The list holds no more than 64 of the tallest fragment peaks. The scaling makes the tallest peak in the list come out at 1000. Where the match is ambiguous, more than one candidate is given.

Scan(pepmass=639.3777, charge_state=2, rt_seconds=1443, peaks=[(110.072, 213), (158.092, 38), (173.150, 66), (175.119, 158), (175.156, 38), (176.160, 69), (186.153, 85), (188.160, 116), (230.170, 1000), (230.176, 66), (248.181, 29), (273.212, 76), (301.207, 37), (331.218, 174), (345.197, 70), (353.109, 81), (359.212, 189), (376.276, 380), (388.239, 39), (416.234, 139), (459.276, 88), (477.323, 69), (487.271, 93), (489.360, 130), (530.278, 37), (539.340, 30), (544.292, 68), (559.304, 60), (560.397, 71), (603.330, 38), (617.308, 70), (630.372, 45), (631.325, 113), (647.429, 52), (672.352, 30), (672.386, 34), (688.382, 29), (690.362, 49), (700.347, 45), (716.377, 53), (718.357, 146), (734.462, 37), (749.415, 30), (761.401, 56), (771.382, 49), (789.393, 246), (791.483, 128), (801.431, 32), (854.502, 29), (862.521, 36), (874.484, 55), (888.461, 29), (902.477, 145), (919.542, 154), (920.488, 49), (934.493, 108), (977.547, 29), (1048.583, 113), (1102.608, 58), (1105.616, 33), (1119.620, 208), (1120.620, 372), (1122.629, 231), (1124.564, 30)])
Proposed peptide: (tmt)-EGAGSSALK(tmt)
Chance of being right: 99%
Modifications: a TMT 6/10/11-plex tag on the N-terminus and a TMT 6/10/11-plex tag on K9; Elemental formula: C49[13C]8H98N12[15N]2O18; Calculated monoisotopic mass: 1276.7393 Da; Precursor mass error: +1.2 ppm; Bonds covered: 8 of 8; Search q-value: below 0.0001; From protein: Spermatid perinuclear RNA-binding protein (STRBP, Q96SI9); Protein positions: 348-356; Organism: Homo sapiens; Neutral mass: 1276.741 Da; Order not fixed by the main ion series: none
What each peak is:
  230.170 tag ion
  331.218 a1
  359.212 b1
  376.276 y1
  388.239 a2
  416.234 b2
  459.276 a3
  487.271 b3
  489.360 y2
  544.292 b4
  560.397 y3
  603.330 a5
  630.372 p-H2O 2+
  631.325 b5
  647.429 y4
  690.362 a6
  700.347 b6-H2O
  718.357 b6
  734.462 y5
  761.401 a7
  771.382 b7-H2O
  789.393 b7
  791.483 y6
  862.521 y7
  874.484 a8
  902.477 b8
  919.542 y8
Likely co-fragmented peptide: (tmt)-ASGNLETK(tmt)/2 at m/z 639.38, with y2 477.323, b4 559.304, b5 672.386, b6 801.431, y7 977.547

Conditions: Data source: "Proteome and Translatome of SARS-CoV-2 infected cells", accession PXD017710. Sample source (organism): Homo sapiens. Recorded for this sample: run type: fraction series; material: cells; fraction: 3. The proteins underwent trypsin digestion. Instrument and fragmentation method: Q Exactive HF, HCD.